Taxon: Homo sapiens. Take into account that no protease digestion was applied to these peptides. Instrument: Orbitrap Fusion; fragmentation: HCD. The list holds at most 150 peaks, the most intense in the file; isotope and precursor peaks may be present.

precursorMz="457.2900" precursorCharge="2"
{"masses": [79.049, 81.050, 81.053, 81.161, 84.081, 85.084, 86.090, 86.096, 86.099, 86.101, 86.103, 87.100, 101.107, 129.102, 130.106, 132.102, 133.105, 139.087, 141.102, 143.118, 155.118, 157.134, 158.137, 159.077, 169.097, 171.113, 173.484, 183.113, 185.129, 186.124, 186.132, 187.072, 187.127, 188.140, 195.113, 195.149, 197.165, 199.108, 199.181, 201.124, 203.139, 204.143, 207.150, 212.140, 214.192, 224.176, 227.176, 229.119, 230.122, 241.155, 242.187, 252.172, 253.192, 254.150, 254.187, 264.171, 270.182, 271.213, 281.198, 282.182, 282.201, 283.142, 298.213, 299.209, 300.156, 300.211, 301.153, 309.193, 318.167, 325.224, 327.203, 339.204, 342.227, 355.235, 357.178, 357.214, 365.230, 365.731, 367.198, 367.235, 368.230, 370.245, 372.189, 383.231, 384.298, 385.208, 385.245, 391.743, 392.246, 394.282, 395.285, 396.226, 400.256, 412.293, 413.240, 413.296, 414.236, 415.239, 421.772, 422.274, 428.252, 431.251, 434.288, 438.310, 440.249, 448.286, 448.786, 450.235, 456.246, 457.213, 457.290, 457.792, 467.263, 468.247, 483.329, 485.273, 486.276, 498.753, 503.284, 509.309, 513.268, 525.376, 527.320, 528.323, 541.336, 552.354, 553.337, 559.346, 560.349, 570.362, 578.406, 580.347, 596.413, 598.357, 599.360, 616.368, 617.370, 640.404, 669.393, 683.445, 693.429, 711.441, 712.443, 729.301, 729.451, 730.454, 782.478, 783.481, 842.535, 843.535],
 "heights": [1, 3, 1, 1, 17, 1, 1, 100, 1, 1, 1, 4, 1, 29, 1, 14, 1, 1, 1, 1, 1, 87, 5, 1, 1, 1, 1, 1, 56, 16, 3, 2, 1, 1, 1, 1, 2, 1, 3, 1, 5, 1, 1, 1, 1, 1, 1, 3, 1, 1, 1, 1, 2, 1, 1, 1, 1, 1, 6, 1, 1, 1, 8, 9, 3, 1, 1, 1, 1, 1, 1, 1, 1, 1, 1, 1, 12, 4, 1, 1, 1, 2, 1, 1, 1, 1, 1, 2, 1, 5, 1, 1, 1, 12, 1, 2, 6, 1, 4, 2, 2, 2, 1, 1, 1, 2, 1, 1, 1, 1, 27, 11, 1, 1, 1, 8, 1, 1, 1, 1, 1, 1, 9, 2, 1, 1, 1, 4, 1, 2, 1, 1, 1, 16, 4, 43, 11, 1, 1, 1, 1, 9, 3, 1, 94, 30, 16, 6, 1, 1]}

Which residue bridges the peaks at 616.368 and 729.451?
Peak-to-peak difference 113.083; matches leucine or isoleucine (L/I), residue mass 113.084.

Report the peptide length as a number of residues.
9 amino acid residues.

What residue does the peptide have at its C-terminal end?
The residue is leucine or isoleucine (L/I).

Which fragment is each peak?
84.081 (Imm-K-17), 85.084 (Imm-K-17+i), 86.096 (Imm-L/I), 101.107 (Imm-K), 132.102 (y1), 133.105 (y1+i), 143.118 (LG-28 internal), 157.134 (a2), 158.137 (a2+i), 159.077 (DA-28 internal), 171.113 (LG internal), 185.129 (b2), 186.124 (GK internal), 186.132 (b2+i), 187.072 (DA internal), 187.127 (GK internal+i), 199.181 (LL-28 internal), 201.124 (LD-28 internal), 203.139 (y2), 204.143 (y2+i), 214.192 (KL-28 internal), 227.176 (LL internal), 229.119 (LD internal), 230.122 (LD internal+i), 242.187 (KL internal), 298.213 (b3), 299.209 (LGK internal), 300.156 (y3-18), 300.211 (LGK internal+i), 318.167 (y3), 355.235 (b4), 357.214 (KLD internal), 365.230 (y7(2+)), 365.731 (y7(2+)+i), 383.231 (b8-17(2+)), 391.743 (b8(2+)), 392.246 (b8(2+)+i), 412.293 (LLGK internal), 413.240 (y4-18), 413.296 (LLGK internal+i), 414.236 (GKLD internal), 415.239 (GKLD internal+i), 421.772 (y8(2+)), 422.274 (y8(2+)+i), 428.252 (KLDA internal), 431.251 (y4), 448.286 (parent-18(2+)), 448.786 (parent-18(2+)+i), 457.290 (parent(2+)), 457.792 (parent(2+)+i), 483.329 (b5), 541.336 (y5-18), 559.346 (y5), 560.349 (y5+i), 578.406 (b6-18), 596.413 (b6), 598.357 (y6-18), 599.360 (y6-18+i), 616.368 (y6), 617.370 (y6+i), 683.445 (a7), 693.429 (b7-18), 711.441 (b7), 712.443 (b7+i), 729.451 (y7), 730.454 (y7+i), 782.478 (b8), 783.481 (b8+i), 842.535 (y8), 843.535 (y8+i)

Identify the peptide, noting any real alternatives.
ALLGKLDAI 99%

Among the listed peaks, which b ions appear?
b2, b3, b4, b5, b6, b7 and b8.

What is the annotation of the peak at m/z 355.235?
Ion b4 is the peak at m/z 355.235: the first 4 residues (ALLG), charge 1+.